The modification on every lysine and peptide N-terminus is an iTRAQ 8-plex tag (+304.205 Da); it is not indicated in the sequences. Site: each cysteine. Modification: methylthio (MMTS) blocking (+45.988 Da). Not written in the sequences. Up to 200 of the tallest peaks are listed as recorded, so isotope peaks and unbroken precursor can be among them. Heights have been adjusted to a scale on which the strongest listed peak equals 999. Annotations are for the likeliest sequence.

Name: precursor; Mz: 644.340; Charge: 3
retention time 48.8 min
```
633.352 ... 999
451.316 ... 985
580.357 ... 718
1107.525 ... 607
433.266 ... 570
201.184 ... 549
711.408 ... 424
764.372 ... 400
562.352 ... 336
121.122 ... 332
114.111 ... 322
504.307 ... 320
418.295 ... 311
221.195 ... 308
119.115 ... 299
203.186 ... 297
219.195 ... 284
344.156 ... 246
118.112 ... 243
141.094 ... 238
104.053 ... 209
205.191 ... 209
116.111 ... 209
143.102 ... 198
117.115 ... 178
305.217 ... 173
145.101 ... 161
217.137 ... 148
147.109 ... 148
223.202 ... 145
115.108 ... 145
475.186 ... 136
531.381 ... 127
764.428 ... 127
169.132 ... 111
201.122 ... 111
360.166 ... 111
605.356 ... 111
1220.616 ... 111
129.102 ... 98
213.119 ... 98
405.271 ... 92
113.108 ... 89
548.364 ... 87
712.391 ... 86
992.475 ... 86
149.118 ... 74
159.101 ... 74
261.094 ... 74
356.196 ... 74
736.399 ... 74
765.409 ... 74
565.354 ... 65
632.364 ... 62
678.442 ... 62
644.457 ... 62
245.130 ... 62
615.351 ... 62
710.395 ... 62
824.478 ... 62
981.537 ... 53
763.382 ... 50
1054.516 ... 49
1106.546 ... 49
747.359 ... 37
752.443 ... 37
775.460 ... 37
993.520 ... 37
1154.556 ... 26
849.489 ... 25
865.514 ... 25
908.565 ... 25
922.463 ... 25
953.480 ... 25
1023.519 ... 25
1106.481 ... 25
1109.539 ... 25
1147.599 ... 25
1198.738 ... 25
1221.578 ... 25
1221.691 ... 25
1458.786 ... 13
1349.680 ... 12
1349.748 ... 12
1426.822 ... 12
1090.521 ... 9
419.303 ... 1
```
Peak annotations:
- y1 +K, 451.316
- y2 +E, 580.357
- y3 +M, 711.408
- y3++, 356.196
- y4 +L, 824.478
- y6 +DD, 1054.516
- b1 +Q, 433.266
- b2 +A, 504.307
- b3 +E, 633.352
- b7, 1107.525
- b8 +L, 1220.616
- y2-H2O, 562.352
- b3-H2O, 615.351
- b4-NH3, 747.359
- a1, 405.271
- a3, 605.356
- int ML-CO, 217.137
- int ML, 245.130
- int MLDD, 475.186
- imm. M, 104.053
- reporter, 113.108
- reporter, 114.111
- reporter, 115.108
- reporter, 116.111
- reporter, 117.115
- reporter, 118.112
- reporter, 119.115
- reporter, 121.122
Suggested sequence: QAEMLDDLMEK - near certain, 99%
Molecular formula: C68[13C]14H139N19[15N]2O27S2; Matched intensity: 57%; Bond coverage: 8 of 10; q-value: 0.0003; From protein: Adenylate kinase 2, mitochondrial (AK2, P54819); Neutral mass: 1929.998 Da

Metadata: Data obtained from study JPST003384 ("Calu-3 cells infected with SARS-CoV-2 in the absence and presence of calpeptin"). organism=Homo sapiens. Conditions of this sample: strain: Calu-3; material: cells. Protease: trypsin. Acquired on TripleTOF 5600.